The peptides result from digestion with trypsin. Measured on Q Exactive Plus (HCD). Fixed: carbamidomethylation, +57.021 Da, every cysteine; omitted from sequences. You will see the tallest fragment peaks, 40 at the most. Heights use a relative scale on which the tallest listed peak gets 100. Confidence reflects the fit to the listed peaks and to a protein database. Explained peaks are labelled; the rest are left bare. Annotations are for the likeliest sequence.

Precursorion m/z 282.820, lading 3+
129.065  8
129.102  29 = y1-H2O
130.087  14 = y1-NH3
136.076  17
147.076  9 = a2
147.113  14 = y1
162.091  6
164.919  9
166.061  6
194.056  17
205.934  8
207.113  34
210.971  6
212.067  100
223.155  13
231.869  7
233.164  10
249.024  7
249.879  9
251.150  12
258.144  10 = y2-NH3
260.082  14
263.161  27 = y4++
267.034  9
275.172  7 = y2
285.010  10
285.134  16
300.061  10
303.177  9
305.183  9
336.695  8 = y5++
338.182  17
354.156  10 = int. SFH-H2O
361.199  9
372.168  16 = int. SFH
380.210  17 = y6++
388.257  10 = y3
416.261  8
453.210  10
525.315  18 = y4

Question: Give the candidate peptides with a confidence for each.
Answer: SSFHIQK
Match probability: 99%

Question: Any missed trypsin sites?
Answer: Missed sites: 0.

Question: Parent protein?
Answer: Large ribosomal subunit protein eL37 (rpl37, Q54MG6), residues 25 to 31.